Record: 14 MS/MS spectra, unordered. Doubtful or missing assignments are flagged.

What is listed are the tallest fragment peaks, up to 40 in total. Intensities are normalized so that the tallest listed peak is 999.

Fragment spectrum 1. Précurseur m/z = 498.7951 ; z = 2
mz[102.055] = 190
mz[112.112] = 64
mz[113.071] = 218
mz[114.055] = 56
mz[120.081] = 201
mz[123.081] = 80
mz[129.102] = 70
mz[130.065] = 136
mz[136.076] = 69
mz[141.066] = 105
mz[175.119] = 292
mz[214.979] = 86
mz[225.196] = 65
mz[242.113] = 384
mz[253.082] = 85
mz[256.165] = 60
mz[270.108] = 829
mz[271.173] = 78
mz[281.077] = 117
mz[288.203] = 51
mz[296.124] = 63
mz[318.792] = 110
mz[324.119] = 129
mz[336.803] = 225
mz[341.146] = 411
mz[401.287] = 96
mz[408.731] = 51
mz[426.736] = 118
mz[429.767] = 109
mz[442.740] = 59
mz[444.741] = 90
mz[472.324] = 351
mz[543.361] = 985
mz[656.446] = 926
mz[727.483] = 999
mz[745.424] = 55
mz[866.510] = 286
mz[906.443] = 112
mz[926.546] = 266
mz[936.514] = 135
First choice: [+26.0157]-NEALAALLR 0.85
Explained intensity: 70%
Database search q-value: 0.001
From protein: Plastin-3 (PLS3, P13797)
Taxon: Homo sapiens
Neutral mass: 995.576 Da
Residues the ladder does not order: none
Fragment matches: 102.06 (imm(E)), 113.07 (a1), 141.07 (b1), 175.12 (y1), 242.11 (a2), 253.08 (b2-NH3), 256.17 (ALA internal), 270.11 (b2), 271.17 (y2-NH3), 288.20 (y2), 324.12 (b3-NH3), 341.15 (b3), 401.29 (y3), 472.32 (y4), 543.36 (y5), 656.45 (y6), 727.48 (y7)

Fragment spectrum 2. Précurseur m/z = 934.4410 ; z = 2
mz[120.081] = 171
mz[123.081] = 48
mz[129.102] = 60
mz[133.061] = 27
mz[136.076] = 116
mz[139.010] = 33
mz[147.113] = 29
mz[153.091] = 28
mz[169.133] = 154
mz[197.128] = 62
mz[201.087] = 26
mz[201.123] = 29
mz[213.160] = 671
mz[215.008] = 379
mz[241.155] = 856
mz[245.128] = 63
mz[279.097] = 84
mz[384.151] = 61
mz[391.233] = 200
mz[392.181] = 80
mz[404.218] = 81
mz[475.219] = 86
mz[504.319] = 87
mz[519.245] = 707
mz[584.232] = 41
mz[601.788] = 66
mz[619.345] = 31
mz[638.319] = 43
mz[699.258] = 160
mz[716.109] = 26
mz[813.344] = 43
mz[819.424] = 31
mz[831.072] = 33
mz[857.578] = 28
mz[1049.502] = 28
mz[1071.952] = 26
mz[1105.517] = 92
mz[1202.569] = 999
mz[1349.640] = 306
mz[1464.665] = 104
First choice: [+26.0157]-TLYDFPGNDAEDLPFK 0.85
Explained intensity: 80%
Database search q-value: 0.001
From protein: Crk-like protein (CRKL, P46109)
Taxon: Homo sapiens
Neutral mass: 1866.867 Da
Residues the ladder does not order: T1-L2, G7-D9, A10-E11, P14-F15
Fragment matches: 120.08 (imm(F)), 129.10 (y1-H2O), 136.08 (imm(Y)), 147.11 (y1), 201.09 (AE internal), 213.16 (a2), 241.16 (b2), 245.13 (FP internal), 279.10 (YD internal), 384.15 (PGND internal), 391.23 (y3), 392.18 (LYD internal), 404.22 (b3), 504.32 (y4), 519.25 (b4), 584.23 (PGNDAE internal), 601.79 (y11^2+), 619.35 (y5), 819.42 (y7), 1105.52 (y10), 1202.57 (y11), 1349.64 (y12), 1464.67 (y13)

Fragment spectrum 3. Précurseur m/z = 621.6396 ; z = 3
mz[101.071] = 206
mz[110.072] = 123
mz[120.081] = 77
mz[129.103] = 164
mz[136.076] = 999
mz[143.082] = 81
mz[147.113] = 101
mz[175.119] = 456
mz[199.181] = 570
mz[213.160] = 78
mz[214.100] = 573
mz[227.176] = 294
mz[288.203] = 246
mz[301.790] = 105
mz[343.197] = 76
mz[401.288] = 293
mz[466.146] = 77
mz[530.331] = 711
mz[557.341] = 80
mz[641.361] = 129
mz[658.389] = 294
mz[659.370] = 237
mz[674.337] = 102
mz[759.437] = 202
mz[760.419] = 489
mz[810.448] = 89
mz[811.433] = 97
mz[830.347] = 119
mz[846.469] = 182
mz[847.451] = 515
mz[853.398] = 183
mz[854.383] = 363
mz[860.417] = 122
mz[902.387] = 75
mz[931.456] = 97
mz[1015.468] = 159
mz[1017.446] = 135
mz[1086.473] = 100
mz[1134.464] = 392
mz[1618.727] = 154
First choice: IIQHC[+57.0215]SN[+0.9840]YSTQELLR 0.70 / IIQ[+0.9840]HC[+57.0215]SNYSTQELLR 0.25
From protein: Dynamin-1-like protein (DNM1L, O00429)
Taxon: Homo sapiens
Neutral mass: 1861.897 Da
Fragment matches for the leading candidate: 101.07 (imm(Q)), 110.07 (imm(H)), 136.08 (imm(Y)), 175.12 (y1), 199.18 (a2), 227.18 (b2), 288.20 (y2), 401.29 (y3), 530.33 (y4), 641.36 (y5-NH3), 658.39 (y5), 759.44 (y6), 846.47 (y7), 854.38 (b7), 1017.45 (b8), 1086.47 (b9-H2O), 1618.73 (y13-H2O)

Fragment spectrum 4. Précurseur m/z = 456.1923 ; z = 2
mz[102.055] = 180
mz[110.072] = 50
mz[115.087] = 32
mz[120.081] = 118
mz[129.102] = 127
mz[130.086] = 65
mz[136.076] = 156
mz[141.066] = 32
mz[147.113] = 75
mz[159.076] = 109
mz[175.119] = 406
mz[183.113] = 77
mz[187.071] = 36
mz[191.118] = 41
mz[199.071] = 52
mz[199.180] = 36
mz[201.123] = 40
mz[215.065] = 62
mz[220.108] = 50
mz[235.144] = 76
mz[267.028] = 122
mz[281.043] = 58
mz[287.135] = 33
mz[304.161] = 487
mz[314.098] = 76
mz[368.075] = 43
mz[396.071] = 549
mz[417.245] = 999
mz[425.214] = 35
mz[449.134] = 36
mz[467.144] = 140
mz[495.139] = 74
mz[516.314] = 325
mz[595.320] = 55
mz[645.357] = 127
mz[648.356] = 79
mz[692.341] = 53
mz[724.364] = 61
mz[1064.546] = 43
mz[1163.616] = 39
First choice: DC[+47.9847]EVIER 0.90
Explained intensity: 67%
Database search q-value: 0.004
From protein: Dynamin-1-like protein (DNM1L, O00429)
Taxon: Homo sapiens
Neutral mass: 910.370 Da
Residues the ladder does not order: D1-C2
Fragment matches: 102.06 (imm(E)), 175.12 (y1), 267.03 (b2), 281.04 (C[+47.9847]E internal), 287.14 (y2-NH3), 304.16 (y2), 368.08 (a3), 396.07 (b3), 417.25 (y3), 467.14 (a4), 495.14 (b4), 516.31 (y4), 645.36 (y5)

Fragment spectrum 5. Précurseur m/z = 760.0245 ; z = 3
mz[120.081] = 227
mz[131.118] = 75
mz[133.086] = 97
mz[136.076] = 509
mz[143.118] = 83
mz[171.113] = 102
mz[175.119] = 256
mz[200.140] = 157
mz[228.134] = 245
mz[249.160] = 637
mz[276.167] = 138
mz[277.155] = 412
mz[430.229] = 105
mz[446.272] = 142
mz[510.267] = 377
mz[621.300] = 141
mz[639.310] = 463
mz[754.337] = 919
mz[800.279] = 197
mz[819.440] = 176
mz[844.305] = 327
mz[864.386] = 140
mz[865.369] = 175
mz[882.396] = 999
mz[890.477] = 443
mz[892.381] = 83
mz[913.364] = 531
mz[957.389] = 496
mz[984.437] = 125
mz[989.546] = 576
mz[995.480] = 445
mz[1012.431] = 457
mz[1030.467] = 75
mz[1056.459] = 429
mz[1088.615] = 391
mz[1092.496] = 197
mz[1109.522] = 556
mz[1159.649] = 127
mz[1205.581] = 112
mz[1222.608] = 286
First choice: IYLTADNLVLNLQDESFTR and an iron(III) ion in place of three protons (+52.911 Da), position not fixed by the fragments 0.90
From protein: Prohibitin-2 (PHB2, Q99623)
Taxon: Homo sapiens
Neutral mass: 2277.052 Da
Fragment matches: 120.08 (imm(F)), 136.08 (imm(Y)), 175.12 (y1), 200.14 (NL-CO internal), 228.13 (NL internal), 249.16 (a2), 276.17 (y2), 277.16 (b2), 510.27 (y4), 621.30 (y5-H2O), 639.31 (y5), 754.34 (y6), 844.31 (b7), 864.39 (y7-H2O), 865.37 (y7-NH3), 882.40 (y7), 957.39 (b8), 995.48 (y8), 1056.46 (b9), 1092.50 (y9-NH3), 1109.52 (y9), 1205.58 (y10-NH3), 1222.61 (y10)

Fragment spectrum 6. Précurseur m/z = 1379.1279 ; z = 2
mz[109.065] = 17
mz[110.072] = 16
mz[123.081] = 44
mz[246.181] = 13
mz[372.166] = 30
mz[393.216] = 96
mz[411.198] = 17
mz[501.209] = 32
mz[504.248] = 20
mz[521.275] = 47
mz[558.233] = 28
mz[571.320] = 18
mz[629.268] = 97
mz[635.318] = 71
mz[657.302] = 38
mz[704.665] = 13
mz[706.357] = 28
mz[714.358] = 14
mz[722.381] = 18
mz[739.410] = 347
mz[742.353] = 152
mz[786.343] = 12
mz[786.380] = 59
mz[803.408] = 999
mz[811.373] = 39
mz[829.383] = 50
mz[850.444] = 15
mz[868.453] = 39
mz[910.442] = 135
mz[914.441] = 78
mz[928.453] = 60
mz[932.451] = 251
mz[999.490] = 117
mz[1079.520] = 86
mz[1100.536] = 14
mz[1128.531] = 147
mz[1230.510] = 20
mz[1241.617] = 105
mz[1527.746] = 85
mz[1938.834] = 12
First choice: AYHEQLSVAEITSSC[+57.0215]FEPNSQMVK picked at isotope +2 0.90
Explained intensity: 74%
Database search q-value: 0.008
From protein: Tubulin alpha-8 chain (TUBA8, Q9NY65)
Taxon: Homo sapiens
Neutral mass: 2756.241 Da (M+2 peak)
Residues the ladder does not order: A1-H3, T12-C15, N19-M22, V23-K24
Fragment matches: 110.07 (imm(H)), 246.18 (y2), 372.17 (b3), 501.21 (b4), 558.23 (YHEQ internal), 629.27 (b5), 657.30 (PNSQMV internal), 706.36 (y6), 714.36 (a6), 742.35 (b6), 786.38 (y7-NH3), 803.41 (y7), 811.37 (b7-H2O), 829.38 (b7), 910.44 (b8-H2O), 914.44 (y8-H2O), 928.45 (b8), 932.45 (y8), 999.49 (b9), 1079.52 (y9), 1100.54 (a10), 1128.53 (b10), 1241.62 (b11)

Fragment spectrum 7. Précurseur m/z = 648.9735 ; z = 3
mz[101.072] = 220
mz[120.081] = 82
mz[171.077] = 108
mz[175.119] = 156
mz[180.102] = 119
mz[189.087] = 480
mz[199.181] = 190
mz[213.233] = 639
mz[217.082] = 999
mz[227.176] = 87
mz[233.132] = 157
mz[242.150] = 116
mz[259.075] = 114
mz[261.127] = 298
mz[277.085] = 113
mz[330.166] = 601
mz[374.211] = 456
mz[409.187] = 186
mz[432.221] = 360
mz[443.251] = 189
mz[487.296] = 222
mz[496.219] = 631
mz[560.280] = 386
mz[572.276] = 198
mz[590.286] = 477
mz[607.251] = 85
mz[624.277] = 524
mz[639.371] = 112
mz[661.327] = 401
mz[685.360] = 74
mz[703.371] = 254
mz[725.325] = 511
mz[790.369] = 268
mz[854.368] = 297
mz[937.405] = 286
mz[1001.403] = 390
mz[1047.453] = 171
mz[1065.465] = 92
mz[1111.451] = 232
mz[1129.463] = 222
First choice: SELLMIIQM[+31.9898]ETQSSM[+15.9949]R 0.90
Explained intensity: 58%
From protein: Importin-5 (IPO5, O00410)
Taxon: Homo sapiens
Neutral mass: 1943.899 Da
Residues the ladder does not order: S1-E2, M5-M9, S14-M15
Fragment matches: 101.07 (imm(Q)), 175.12 (y1), 189.09 (a2), 199.18 (LL-CO internal), 217.08 (b2), 227.18 (LL internal), 242.15 (IQ internal), 330.17 (b3), 409.19 (y3), 432.22 (y4-CH4SO), 443.25 (b4), 496.22 (y4), 560.28 (y5-CH4SO), 607.25 (y5-NH3), 624.28 (y5), 661.33 (y6-CH4SO), 725.33 (y6), 790.37 (y7-CH4SO), 854.37 (y7)

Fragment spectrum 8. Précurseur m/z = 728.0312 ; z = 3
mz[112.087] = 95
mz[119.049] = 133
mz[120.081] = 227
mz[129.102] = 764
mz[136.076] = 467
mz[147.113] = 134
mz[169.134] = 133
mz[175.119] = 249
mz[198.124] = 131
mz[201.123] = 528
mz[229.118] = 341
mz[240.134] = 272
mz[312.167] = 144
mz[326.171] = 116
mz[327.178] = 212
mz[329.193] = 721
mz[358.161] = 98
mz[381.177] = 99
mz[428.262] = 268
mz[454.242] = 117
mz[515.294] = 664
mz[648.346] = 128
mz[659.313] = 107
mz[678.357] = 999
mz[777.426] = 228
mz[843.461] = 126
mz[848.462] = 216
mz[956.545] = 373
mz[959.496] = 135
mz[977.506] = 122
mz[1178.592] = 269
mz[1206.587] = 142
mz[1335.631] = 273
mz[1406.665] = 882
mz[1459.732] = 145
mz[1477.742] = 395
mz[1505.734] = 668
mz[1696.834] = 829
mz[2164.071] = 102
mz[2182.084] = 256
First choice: DLEKPFLLPVEAVYSVPGR, carrying an iron(III) ion in place of three protons (+52.911 Da) at an undetermined site 0.90
From protein: Elongation factor Tu, mitochondrial (TUFM, P49411)
Taxon: Homo sapiens
Neutral mass: 2181.072 Da
Fragment matches: 112.09 (imm(R-NH3)), 120.08 (imm(F)), 136.08 (imm(Y)), 175.12 (y1), 201.12 (a2), 229.12 (b2), 312.17 (y3-NH3), 329.19 (y3), 358.16 (b3), 428.26 (y4), 515.29 (y5), 678.36 (y6), 777.43 (y7), 843.46 (b7), 848.46 (y8), 956.55 (b8), 1696.83 (y15), 2182.08 (precursor)

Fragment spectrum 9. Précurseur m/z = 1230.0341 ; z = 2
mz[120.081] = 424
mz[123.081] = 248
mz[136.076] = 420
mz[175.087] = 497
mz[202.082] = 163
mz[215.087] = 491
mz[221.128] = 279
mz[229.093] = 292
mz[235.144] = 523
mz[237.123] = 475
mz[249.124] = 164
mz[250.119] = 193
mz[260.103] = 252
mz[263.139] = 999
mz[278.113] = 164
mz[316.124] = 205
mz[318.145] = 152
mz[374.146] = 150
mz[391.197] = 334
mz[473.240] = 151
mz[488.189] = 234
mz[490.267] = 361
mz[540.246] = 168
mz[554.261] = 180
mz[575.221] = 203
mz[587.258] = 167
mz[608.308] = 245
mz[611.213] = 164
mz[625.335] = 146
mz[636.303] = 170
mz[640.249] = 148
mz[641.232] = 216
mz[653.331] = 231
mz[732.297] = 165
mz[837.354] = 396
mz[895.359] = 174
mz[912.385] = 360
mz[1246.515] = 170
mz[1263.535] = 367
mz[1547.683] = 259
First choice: VYINYYDM[+15.9949]NAANVGW[+15.9949]NNSTFA 0.35
Neutral mass: 2458.054 Da
Fragment matches: 120.08 (imm(F)), 136.08 (imm(Y)), 202.08 (NS internal), 221.13 (TF-CO internal), 229.09 (NN internal), 235.14 (a2), 237.12 (y2), 249.12 (TF internal), 250.12 (NY-CO internal), 260.10 (GW[+15.9949] internal), 263.14 (b2), 278.11 (NY internal), 316.12 (NNS internal), 374.15 (GW[+15.9949]N internal), 391.20 (YIN internal), 473.24 (b4-NH3), 488.19 (GW[+15.9949]NN internal), 490.27 (b4), 554.26 (YINY internal), 625.34 (a5), 636.30 (b5-NH3), 653.33 (b5), 837.35 (y7-H2O), 895.36 (y8-NH3), 912.39 (y8), 1246.52 (b10-NH3), 1263.54 (b10), 1547.68 (b13)

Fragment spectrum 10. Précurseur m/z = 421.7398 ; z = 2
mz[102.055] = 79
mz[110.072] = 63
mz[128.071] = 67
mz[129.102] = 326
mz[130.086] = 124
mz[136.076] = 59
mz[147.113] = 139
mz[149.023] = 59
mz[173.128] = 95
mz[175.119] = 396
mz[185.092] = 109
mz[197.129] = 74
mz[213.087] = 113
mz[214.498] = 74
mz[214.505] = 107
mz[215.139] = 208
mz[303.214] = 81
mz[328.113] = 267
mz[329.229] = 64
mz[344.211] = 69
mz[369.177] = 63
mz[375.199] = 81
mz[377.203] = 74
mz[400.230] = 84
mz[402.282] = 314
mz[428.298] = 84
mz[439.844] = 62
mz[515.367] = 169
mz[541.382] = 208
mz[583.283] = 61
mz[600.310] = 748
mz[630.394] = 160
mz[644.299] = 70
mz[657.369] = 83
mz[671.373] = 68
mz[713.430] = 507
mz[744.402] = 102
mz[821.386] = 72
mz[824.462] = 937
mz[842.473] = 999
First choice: [+26.0157]-EGDIVKR 0.80
Neutral mass: 841.465 Da
Fragment matches: 102.06 (imm(E)), 128.07 (a1), 175.12 (y1), 185.09 (a2), 213.09 (b2), 303.21 (y2), 328.11 (b3), 344.21 (y6^2+), 402.28 (y3), 515.37 (y4), 630.39 (y5), 842.47 (precursor)

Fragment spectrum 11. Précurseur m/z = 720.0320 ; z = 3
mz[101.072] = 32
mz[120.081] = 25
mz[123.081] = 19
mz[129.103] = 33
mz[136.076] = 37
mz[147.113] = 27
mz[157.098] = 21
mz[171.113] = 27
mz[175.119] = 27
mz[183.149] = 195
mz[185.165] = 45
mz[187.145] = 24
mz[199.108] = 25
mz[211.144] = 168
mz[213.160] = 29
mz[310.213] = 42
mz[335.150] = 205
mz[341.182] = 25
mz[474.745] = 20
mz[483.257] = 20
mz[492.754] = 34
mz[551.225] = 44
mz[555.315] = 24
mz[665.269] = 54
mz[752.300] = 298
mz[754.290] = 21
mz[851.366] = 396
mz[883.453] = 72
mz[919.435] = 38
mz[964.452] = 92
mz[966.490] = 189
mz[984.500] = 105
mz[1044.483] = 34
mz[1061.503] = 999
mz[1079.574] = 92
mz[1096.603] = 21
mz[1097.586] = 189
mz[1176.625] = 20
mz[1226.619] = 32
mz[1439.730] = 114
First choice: TPDKLQQ[+0.9840]ATLPIVSNTDC[+57.0215]R 0.55 / TPDKLQ[+0.9840]QATLPIVSNTDC[+57.0215]R 0.45
From protein: Chymotrypsinogen B (P00767)
Taxon: Bos taurus
Neutral mass: 2157.074 Da
Fragment matches for the leading candidate: 101.07 (imm(Q)), 171.11 (a2), 175.12 (y1), 183.15 (LP-CO internal), 185.17 (IV-CO internal), 199.11 (b2), 211.14 (LP internal), 213.16 (IV internal), 310.21 (PIV internal), 335.15 (y2), 341.18 (PDK internal), 492.75 (b9^2+), 551.23 (y4), 555.32 (b5), 665.27 (y5), 752.30 (y6), 851.37 (y7), 883.45 (b8), 964.45 (y8), 966.49 (b9-H2O), 984.50 (b9), 1044.48 (y9-NH3), 1061.50 (y9), 1079.57 (b10-H2O), 1097.59 (b10), 1176.63 (b11-H2O)

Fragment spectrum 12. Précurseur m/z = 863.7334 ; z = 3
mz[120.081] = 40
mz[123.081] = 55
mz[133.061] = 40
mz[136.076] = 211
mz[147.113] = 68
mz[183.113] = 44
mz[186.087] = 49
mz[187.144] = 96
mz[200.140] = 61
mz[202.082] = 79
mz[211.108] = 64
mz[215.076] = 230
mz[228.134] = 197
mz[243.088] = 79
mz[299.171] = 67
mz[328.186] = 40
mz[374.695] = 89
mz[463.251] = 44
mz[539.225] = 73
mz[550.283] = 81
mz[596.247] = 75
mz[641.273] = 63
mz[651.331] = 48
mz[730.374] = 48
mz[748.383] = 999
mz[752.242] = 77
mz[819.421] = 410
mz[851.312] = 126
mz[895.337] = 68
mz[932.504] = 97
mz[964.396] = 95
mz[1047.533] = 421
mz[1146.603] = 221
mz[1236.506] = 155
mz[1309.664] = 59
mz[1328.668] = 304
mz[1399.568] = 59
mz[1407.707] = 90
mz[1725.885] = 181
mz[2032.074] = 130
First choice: VQETGDIVISNAYVDLAPTSGTSAK and an iron(III) ion in place of three protons (+52.911 Da), position not fixed by the fragments 0.90
From protein: Peroxisomal multifunctional enzyme type 2 (HSD17B4, P51659)
Taxon: Homo sapiens
Neutral mass: 2588.178 Da
Fragment matches: 136.08 (imm(Y)), 147.11 (y1), 186.09 (NA internal), 200.14 (a2), 202.08 (SN internal), 211.11 (b2-NH3), 228.13 (b2), 328.19 (VDL internal), 374.70 (y8^2+), 463.25 (y5), 550.28 (y6), 651.33 (y7), 730.37 (y8-H2O), 748.38 (y8), 819.42 (y9), 895.34 (b8), 932.50 (y10), 1047.53 (y11), 1146.60 (y12), 1309.66 (y13)

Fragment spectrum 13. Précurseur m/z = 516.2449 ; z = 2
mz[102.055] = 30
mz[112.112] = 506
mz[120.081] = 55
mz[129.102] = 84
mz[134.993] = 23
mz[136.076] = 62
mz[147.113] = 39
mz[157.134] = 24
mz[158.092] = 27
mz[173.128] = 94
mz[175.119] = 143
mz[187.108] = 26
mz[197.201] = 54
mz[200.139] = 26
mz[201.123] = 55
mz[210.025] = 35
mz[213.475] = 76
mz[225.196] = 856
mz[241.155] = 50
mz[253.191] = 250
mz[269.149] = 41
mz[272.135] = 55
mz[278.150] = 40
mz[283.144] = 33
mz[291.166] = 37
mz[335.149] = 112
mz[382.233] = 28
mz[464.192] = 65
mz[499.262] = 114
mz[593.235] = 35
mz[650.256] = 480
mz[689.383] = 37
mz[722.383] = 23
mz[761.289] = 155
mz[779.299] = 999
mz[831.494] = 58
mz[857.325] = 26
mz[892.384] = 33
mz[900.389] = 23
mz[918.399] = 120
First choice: [+26.0157]-LLEGEEC[+57.0215]R 0.60
Neutral mass: 1030.475 Da
Fragment matches: 102.06 (imm(E)), 112.11 (a1), 158.09 (y1-NH3), 175.12 (y1), 225.20 (a2), 253.19 (b2), 335.15 (y2), 382.23 (b3), 464.19 (y3), 593.24 (y4), 650.26 (y5), 761.29 (y6-H2O), 779.30 (y6), 892.38 (y7)

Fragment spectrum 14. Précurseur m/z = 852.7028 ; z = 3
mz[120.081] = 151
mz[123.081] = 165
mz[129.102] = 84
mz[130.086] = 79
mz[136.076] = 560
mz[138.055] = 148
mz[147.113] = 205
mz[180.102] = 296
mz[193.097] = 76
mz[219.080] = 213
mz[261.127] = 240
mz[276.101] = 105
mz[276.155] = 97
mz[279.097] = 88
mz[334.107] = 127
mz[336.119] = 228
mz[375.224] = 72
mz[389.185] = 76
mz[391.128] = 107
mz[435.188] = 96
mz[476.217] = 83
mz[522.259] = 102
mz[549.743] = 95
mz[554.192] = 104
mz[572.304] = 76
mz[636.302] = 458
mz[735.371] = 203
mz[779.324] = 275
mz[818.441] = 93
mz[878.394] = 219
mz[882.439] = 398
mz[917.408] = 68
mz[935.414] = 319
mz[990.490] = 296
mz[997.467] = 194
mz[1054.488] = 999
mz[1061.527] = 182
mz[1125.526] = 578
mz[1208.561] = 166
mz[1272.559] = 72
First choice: IM[+15.9949]QSSSEVGYDAMAGDFVNM[+31.9898]VEK 0.20 / IM[+15.9949]QSSSEVGYDAM[+31.9898]AGDFVNMVEK 0.15
Neutral mass: 2555.087 Da
Fragment matches for the leading candidate: 120.08 (imm(F)), 129.10 (y1-H2O), 130.09 (y1-NH3), 136.08 (imm(Y)), 147.11 (y1), 261.13 (b2), 276.16 (y2), 336.12 (GYD internal), 375.22 (y3), 389.19 (b3), 435.19 (VGYD internal), 476.22 (b4), 779.32 (b7), 878.39 (b8), 917.41 (b9-H2O), 935.41 (b9), 1272.56 (y11)

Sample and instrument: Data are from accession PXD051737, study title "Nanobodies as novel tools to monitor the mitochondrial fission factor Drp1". The sample derives from Homo sapiens. Peptides were produced with trypsin as the protease. MS used: Q Exactive HF. Fragment peaks have been charge-reduced to 1+ wherever their charge could be determined.